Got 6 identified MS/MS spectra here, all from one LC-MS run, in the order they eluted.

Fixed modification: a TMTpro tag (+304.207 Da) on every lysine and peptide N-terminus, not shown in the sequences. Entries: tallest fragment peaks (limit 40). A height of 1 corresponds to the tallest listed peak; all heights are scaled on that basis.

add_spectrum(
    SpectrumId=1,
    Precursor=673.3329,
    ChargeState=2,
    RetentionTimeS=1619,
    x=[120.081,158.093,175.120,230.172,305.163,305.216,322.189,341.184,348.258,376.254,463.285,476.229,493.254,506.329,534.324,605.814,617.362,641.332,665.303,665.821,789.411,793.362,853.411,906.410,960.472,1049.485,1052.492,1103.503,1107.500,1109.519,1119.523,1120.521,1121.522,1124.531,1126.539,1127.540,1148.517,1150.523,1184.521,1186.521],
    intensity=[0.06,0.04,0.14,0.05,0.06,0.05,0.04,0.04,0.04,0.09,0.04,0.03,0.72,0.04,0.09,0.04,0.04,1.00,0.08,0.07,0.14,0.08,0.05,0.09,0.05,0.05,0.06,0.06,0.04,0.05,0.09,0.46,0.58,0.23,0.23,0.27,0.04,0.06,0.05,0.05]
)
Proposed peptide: ASAM[Oxidation]GDGNFR, 99%
Share of listed intensity explained: 53%
Cleavages seen: 7 of 9
Peak identities:
mz,ion
120.081,F immonium
158.093,y1-17
175.120,y1
305.163,y2-17
305.216,tag ion
322.189,y2
348.258,a1
376.254,b1
463.285,b2
476.229,y4-17
493.254,y4
506.329,a3
534.324,b3
617.362,b4-64
641.332,precursor-64(2+)
665.303,y6
789.411,b6-64
853.411,b6
906.410,y9-64
960.472,b8-64

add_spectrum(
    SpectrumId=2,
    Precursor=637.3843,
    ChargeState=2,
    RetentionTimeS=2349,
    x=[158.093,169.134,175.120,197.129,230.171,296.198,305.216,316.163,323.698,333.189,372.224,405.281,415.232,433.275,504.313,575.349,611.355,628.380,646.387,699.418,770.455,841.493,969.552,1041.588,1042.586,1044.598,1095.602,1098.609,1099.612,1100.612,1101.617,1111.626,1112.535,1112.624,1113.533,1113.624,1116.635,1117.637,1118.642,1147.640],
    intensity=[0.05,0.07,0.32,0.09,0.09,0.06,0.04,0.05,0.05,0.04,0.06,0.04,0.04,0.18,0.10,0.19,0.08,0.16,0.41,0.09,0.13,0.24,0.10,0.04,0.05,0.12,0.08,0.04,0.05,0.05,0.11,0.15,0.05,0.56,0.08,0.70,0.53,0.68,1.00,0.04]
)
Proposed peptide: QAAAPVVSAR, 99%
Share of listed intensity explained: 32%
Cleavages seen: 6 of 9
Peak identities:
mz,ion
158.093,y1-17
175.120,y1
296.198,int(PVV)
305.216,tag ion
316.163,y3-17
333.189,y3
405.281,a1
415.232,y4-17
433.275,b1
504.313,b2
575.349,b3
611.355,y6-17
628.380,y6
646.387,b4
699.418,y7
770.455,y8
841.493,y9

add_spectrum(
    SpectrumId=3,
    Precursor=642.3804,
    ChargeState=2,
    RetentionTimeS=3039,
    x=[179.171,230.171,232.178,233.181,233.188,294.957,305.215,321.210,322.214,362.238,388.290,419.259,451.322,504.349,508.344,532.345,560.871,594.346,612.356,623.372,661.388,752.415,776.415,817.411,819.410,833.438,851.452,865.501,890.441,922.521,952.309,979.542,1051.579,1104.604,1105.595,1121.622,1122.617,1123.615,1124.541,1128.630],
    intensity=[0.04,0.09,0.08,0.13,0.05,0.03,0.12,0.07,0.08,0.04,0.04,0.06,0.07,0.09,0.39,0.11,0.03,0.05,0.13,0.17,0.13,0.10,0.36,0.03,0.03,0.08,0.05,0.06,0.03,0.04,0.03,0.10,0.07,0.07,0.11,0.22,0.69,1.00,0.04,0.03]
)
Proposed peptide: GGLEDGK, 99%
Share of listed intensity explained: 35%
Cleavages seen: 6 of 6
Peak identities:
mz,ion
305.215,tag ion
362.238,b1
419.259,b2
451.322,y1
504.349,a3
508.344,y2
532.345,b3
623.372,y3
661.388,b4
752.415,y4
776.415,b5
833.438,b6
865.501,y5
922.521,y6

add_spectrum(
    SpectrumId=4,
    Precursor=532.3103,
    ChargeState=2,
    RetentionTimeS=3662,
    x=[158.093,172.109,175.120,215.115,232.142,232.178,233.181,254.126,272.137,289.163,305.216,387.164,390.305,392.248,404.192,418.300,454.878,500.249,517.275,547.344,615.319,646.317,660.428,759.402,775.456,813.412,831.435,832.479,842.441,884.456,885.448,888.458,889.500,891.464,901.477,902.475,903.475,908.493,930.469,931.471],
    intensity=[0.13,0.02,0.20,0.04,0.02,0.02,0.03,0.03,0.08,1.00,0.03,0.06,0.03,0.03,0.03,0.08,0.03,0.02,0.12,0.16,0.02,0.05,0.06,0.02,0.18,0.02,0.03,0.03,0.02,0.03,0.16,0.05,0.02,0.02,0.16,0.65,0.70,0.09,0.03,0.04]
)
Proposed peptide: LELDGGR, 99%
Share of listed intensity explained: 52%
Cleavages seen: 6 of 6
Peak identities:
mz,ion
158.093,y1-17
175.120,y1
215.115,y2-17
232.142,y2
272.137,y3-17
289.163,y3
305.216,tag ion
387.164,y4-17
390.305,a1
404.192,y4
418.300,b1
500.249,y5-17
517.275,y5
547.344,b2
646.317,y6
660.428,b3
775.456,b4
832.479,b5
889.500,b6

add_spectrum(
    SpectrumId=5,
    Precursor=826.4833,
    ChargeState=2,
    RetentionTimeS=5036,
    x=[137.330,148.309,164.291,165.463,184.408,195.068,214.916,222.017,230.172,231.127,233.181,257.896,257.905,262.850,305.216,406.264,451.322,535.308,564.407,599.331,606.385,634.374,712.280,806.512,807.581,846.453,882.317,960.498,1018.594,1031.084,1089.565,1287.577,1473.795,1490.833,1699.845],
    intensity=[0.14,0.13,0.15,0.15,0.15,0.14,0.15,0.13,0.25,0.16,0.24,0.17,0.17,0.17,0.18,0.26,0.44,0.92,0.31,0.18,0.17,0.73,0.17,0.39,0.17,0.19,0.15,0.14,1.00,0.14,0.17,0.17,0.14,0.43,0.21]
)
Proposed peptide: TEVPDNQLK, 99%
Share of listed intensity explained: 53%
Cleavages seen: 7 of 8
Peak identities:
mz,ion
305.216,tag ion
406.264,b1
451.322,y1
535.308,b2
564.407,y2
606.385,a3
634.374,b3
806.512,y4
846.453,b5
960.498,b6
1018.594,y6

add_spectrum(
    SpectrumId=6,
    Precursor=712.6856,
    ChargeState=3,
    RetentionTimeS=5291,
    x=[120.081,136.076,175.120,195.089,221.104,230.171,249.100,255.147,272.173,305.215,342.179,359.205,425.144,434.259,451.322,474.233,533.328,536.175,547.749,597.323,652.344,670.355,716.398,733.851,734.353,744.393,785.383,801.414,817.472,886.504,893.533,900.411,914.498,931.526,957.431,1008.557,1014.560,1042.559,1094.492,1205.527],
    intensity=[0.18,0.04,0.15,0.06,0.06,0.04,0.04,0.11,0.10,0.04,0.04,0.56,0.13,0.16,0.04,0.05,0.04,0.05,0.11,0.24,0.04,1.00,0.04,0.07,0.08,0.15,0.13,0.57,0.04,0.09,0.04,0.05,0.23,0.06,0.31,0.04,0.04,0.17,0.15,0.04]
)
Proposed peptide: EYFGLQHGDDPVDSPR, 99%
Share of listed intensity explained: 92%
Cleavages seen: 14 of 15
Peak identities:
mz,ion
120.081,F immonium
136.076,Y immonium
175.120,y1
195.089,int(HG)
255.147,y2-17
272.173,y2
305.215,tag ion
342.179,y3-17
359.205,y3
425.144,int(HGDD)
434.259,b1
474.233,y4
547.749,y10(2+)
597.323,b2
652.344,y6-18
670.355,y6
716.398,a3
733.851,b10(2+)
734.353,b10(2+) iso1
744.393,b3
785.383,y7
801.414,b4
886.504,a5
900.411,y8
914.498,b5
957.431,y9
1014.560,a6
1042.559,b6
1094.492,y10
1205.527,y11-17

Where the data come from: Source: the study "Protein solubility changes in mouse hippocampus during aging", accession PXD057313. Sample organism: Mus musculus. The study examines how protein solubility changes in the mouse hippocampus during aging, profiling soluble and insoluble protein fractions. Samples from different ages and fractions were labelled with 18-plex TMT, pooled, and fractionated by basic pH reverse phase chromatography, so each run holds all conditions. Proteins were subjected to digestion with trypsin. MS/MS on Orbitrap Exploris 480, fragmentation by HCD.